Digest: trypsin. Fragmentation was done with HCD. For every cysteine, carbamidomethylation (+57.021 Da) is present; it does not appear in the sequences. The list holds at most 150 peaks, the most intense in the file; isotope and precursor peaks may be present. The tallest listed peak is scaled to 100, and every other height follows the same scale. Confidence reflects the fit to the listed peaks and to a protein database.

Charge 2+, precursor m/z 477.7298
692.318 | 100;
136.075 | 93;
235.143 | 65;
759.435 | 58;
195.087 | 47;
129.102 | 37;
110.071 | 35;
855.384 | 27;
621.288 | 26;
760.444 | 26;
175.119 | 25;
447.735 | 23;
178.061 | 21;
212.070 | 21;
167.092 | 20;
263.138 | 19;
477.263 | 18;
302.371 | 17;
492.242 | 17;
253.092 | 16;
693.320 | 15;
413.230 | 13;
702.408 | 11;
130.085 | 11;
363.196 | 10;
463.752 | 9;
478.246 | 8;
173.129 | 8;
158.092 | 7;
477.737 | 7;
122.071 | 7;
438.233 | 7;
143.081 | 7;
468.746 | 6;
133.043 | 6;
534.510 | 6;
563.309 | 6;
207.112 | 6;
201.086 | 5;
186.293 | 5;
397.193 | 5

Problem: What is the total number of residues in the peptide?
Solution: The peptide is 8 residues long.

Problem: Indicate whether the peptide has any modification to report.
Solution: Negative.

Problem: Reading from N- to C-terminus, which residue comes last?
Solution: R = arginine.

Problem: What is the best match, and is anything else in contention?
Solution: VYAEETSR
Conf.: near certain
Alternatives: none close

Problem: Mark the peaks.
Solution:
- 175.119: y1
- 363.196: y3
- 492.242: y4
- 621.288: y5
- 692.318: y6
- 855.384: y7
- 263.138: b2
- 158.092: y1-NH3
- 235.143: a2
- 201.086: internal AE
- 136.075: imm(Y)
- 693.320: y6 isotope

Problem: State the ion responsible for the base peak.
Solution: m/z 692.318 is labelled y6, which refers to the last 6 residues (AEETSR), charge 1+.

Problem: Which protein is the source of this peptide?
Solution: NAC-alpha domain-containing protein 1 (Nacad, Q5SWP3, Mus musculus), residues 1088 to 1095.